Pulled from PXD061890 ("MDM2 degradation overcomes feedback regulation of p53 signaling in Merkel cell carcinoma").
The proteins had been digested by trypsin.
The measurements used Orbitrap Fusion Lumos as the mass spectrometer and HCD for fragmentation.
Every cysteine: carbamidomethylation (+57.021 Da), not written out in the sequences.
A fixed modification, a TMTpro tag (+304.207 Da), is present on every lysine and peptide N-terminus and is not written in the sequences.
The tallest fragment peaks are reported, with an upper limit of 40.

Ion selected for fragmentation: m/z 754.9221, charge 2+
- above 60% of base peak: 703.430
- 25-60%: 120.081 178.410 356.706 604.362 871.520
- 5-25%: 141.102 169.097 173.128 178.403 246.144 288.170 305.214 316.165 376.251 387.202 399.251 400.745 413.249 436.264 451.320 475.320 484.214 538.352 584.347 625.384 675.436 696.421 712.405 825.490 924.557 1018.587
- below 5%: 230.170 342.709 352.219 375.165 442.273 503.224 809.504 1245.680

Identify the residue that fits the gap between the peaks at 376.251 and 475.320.
Here the gap is 99.069, a match for valine (V) with its residue mass of 99.068.

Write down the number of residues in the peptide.
The peptide has 12 residues.

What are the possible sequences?
1. AVEVPAFASSLN [high]

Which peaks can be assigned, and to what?
120.081 imm F; 141.102 PA-CO internal; 169.097 PA internal; 246.144 y2+; 305.214 cleaved tag; 316.165 PAF internal; 376.251 b1+; 387.202 PAFA internal; 475.320 b2+; 604.362 b3+; 675.436 a4+; 703.430 b4+; 871.520 b6+; 1018.587 b7+; 1245.680 b10-H2O+